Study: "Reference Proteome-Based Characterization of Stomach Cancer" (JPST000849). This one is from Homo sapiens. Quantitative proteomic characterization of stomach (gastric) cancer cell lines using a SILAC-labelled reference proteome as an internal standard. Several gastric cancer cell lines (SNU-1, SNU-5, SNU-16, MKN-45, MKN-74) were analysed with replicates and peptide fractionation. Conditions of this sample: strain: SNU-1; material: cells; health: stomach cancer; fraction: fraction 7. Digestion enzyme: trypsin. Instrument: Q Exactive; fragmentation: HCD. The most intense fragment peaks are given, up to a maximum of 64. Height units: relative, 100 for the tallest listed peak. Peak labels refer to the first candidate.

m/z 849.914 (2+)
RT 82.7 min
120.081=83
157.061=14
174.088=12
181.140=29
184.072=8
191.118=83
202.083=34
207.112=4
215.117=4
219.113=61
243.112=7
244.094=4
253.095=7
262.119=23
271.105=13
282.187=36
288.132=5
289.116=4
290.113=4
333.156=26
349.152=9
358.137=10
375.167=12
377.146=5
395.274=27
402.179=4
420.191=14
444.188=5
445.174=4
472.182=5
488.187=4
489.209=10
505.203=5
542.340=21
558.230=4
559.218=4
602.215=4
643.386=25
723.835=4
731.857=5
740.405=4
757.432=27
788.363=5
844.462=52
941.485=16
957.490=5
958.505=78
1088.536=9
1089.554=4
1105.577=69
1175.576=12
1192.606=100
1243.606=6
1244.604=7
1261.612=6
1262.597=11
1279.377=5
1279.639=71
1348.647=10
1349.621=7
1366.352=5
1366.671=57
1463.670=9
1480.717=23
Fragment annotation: 120.081 (immonium F) | 174.088 (internal-NS-CO) | 181.140 (y1) | 184.072 (internal-NS-H2O) | 191.118 (a2) | 202.083 (internal-NS) | 219.113 (b2) | 262.119 (internal-FN) | 271.105 (internal-NSS-H2O) | 282.187 (y2) | 289.116 (internal-NSS) | 333.156 (b3) | 349.152 (internal-FNS) | 395.274 (y3) | 402.179 (b4-H2O) | 420.191 (b4) | 489.209 (b5-H2O) | 542.340 (y4) | 643.386 (y5) | 731.857 (y13-H2O²⁺) | 740.405 (y6-NH3) | 757.432 (y6) | 844.462 (y7) | 941.485 (y8-NH3) | 958.505 (y8) | 1105.577 (y9) | 1175.576 (y10-NH3) | 1192.606 (y10) | 1279.639 (y11) | 1366.671 (y12) | 1480.717 (y13)
Suggested sequence: AFNSSSFNSNTFLTR(+6) (99%)
Modified residues: a heavy SILAC label on R15; Elemental formula: C68[13C]6H109N21O25; Cleavages seen: 13 of 14; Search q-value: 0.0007; Taxon: Homo sapiens; Residues the ladder does not order: A1-F2